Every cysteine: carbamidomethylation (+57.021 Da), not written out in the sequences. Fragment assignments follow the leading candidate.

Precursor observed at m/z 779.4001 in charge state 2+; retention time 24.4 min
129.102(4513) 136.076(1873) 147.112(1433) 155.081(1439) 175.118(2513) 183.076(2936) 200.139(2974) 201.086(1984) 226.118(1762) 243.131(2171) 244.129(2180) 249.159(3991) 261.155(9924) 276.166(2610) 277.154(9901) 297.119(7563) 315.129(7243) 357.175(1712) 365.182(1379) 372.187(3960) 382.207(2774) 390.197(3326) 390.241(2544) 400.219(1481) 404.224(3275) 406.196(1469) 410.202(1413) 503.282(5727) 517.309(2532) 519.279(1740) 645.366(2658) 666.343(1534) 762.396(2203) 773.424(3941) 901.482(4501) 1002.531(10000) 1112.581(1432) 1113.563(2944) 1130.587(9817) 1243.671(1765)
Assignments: 175.118 -> y1 | 276.166 -> y2 | 404.224 -> y3 | 517.309 -> y4 | 645.366 -> y5 | 773.424 -> y6 | 901.482 -> y7 | 1002.531 -> y8 | 1130.587 -> y9 | 1243.671 -> y10 | 201.086 -> b2 | 315.129 -> b3 | 1112.581 -> y9-H2O | 1113.563 -> y9-NH3 | 183.076 -> b2-H2O | 297.119 -> b3-H2O | 410.202 -> b4-H2O
Candidate: EANIQTQQQLQTR
Assignment confidence: secure, 99%
From protein: Ankyrin repeat domain 48 (Ankrd48, D3Z4K0)
Neutral mass: 1556.786 Da
Order taken from the database: E1-A2

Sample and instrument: The sample was prepared from Mus musculus. Sample conditions: material: male germ cells; time: round spermatids; fraction: fraction 1. The protease here was trypsin. The measurements used Q Exactive HF as the mass spectrometer and HCD for fragmentation.